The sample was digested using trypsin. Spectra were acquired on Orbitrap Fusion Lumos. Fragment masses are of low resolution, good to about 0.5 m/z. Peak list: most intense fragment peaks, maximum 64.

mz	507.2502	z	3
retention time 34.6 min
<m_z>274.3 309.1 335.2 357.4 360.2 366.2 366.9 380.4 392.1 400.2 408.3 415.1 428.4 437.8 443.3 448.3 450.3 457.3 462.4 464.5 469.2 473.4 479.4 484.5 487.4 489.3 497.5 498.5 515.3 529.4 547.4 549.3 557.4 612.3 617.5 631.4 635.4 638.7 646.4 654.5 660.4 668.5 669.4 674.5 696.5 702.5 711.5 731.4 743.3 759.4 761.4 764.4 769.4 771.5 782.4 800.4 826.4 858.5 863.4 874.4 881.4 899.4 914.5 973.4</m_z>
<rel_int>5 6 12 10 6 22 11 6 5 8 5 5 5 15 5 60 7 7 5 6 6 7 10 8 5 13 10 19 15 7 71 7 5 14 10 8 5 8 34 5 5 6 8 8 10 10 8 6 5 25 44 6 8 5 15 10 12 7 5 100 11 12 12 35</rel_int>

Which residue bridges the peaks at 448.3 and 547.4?
With a residue mass of 99.1, valine (V) matches the gap of 99.1.

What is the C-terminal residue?
Arginine [R].

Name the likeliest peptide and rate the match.
DGARDPFDVVLC(+57.02)R (0.99)

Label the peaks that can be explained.
mz,ion
874.4,b8
547.4,y4
448.3,y3
761.4,y6
973.4,b9
646.4,y5
759.4,b7
437.8,b8^2
515.3,b5
612.3,b6
335.2,y2
674.5,y11^2
400.2,b4
529.4,y4-18
380.4,b7^2
274.3,y4^2

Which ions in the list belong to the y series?
y2, y3, y4, y5, y6 and y11.

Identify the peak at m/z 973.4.
The signal at m/z 973.4 is annotated b9: the first 9 residues (DGARDPFDV), charge 1+.